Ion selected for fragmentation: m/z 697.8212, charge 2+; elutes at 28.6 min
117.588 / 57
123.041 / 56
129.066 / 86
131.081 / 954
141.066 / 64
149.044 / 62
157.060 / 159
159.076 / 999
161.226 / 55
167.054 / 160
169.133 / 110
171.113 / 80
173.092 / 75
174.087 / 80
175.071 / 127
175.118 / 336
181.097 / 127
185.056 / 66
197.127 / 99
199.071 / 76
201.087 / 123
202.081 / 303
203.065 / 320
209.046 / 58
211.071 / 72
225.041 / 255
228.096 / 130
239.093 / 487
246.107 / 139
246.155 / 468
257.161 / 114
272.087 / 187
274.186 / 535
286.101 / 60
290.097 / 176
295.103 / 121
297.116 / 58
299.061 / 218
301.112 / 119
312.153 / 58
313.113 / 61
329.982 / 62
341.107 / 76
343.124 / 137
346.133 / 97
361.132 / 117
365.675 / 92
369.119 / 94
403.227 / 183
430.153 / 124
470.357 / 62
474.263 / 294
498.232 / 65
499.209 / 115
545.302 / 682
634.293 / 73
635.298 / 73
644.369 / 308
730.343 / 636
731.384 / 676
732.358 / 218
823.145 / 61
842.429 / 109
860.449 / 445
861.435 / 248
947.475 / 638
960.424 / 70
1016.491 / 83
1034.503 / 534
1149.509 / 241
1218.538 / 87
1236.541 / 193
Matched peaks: 175.12 is y1 +R, 274.19 is y2 +V, 403.23 is y3 +E, 474.26 is y4 +A, 545.30 is y5 +A, 644.37 is y6 +V, 860.45 is y8 +ES, 947.48 is y9 +S, 1034.50 is y10 +S, 159.08 is b2 +SA, 246.11 is b3 +S, 361.13 is b4 +D, 257.16 is y2-NH3, 842.43 is y8-H2O, 1016.49 is y10-H2O, 141.07 is b2-H2O, 228.10 is b3-H2O, 343.12 is b4-H2O, 430.15 is b5-H2O, 131.08 is a2, 157.06 is internal SS-H2O, 171.11 is internal VA, 173.09 is internal AE-CO, 175.07 is internal SS, 185.06 is internal SD-H2O, 201.09 is internal AE, 203.07 is internal SD, 272.09 is internal SDS-H2O, 290.10 is internal SDS
Candidate sequences:
1) SASDSSESVAAEVR (very strong)
Modifications: none
Formula: C54H91N17O26
Calculated monoisotopic mass: 1393.6321 Da
Error: -3.1 ppm
Explained intensity: 56%
Protein match: Light-independent protochlorophyllide reductase subunit B-like C-terminal domain-containing protein (NITMOv2_0362, A0A0K2G763)
Position in protein: 2-15
Species: Nitrospira moscoviensis
Precursor neutral mass: 1393.628 Da
Stretches of unproven order: S1-A2, E7-S8

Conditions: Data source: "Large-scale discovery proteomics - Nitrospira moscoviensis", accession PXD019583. Species of origin: Nitrospira moscoviensis. Protein cleavage by trypsin. Acquired on Q Exactive.